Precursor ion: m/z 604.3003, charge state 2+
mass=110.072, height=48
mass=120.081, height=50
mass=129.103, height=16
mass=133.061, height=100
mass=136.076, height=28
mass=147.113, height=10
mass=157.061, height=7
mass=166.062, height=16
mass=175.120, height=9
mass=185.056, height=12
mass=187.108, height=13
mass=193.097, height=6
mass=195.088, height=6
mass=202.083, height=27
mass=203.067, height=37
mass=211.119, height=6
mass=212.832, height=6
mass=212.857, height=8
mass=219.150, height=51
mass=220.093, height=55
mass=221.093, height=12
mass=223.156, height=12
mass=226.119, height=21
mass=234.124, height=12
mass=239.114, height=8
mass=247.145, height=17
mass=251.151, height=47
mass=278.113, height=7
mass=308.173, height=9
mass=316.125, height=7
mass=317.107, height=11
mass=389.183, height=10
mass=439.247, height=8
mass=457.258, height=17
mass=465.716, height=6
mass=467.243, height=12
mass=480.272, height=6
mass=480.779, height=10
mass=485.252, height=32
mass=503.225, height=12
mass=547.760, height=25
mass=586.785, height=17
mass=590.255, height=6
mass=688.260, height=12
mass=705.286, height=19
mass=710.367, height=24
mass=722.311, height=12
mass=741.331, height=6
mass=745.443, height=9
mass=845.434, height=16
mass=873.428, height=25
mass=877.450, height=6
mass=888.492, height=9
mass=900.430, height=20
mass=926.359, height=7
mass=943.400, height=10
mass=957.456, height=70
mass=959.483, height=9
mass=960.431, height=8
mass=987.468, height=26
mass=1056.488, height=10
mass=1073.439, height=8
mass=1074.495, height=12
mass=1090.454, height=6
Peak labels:
imm. H 110.072
y1 175.120
a2 223.156
b2 251.151
b3 308.173
y10++ 547.760
y8 900.430
y9 957.456
Candidate sequences:
1. LHGPGQWEGAR - very likely, 90%
Mods: none | Formula: C53H78N18O15 | Monoisotopic mass: 1206.5894 Da | Intensity explained: 21% | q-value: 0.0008 | Order taken from the database: P4-A10

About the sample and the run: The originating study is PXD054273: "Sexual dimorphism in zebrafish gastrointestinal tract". organism=Danio rerio. Sample details: material: gastrointestinal tract. For digestion, trypsin was used. Data were collected with HCD fragmentation on Q Exactive HF.